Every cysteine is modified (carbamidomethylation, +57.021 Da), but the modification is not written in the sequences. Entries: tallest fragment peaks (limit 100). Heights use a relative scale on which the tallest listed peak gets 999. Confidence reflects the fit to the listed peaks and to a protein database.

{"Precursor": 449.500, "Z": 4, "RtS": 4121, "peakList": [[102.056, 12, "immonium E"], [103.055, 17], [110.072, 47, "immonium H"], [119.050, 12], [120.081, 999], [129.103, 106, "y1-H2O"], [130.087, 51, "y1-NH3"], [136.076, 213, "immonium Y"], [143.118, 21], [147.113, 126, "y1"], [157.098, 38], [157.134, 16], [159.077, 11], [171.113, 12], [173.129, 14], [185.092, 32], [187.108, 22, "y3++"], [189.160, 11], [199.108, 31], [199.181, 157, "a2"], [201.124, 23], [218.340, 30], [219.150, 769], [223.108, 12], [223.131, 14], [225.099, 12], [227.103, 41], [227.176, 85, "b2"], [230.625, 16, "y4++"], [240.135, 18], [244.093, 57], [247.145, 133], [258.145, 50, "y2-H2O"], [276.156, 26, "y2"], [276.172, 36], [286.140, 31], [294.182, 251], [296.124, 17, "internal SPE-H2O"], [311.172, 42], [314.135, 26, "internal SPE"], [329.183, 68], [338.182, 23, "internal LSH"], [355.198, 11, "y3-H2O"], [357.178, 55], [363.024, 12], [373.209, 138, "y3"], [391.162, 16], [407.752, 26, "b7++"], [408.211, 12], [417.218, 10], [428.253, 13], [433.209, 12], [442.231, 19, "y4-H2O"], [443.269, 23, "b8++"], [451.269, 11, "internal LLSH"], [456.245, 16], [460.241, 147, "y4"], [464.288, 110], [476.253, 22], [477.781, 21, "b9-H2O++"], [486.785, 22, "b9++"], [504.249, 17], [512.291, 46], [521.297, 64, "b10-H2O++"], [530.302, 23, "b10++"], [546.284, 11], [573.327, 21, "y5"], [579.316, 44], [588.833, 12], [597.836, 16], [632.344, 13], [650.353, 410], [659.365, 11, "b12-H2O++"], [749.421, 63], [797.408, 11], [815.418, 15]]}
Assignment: LLLSHIHASSYISPEK (99%)
PTMs: none | Chemical formula: C82H131N21O24 | Explained intensity: 29% | Bonds covered: 10 of 15 | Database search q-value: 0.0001 | Protein match: Melanoma antigen preferentially expressed in tumors (PRAME, P78395) | Taxon: Homo sapiens | Measured neutral mass: 1793.971 Da | Order not fixed by the main ion series: L3-H7

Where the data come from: The sample analysed here came from Homo sapiens. Conditions of this sample: strain: U2OS; material: cells; treatment: MG132 (proteasome inhibitor); dose: 10 µM; time: 4 h; medium: DMEM with 10% fetal bovine serum; extract: diGly (K-ε-GG) antibody enrichment; fraction: pool P1. The sample was digested using trypsin. Run on Q Exactive, fragmented with HCD.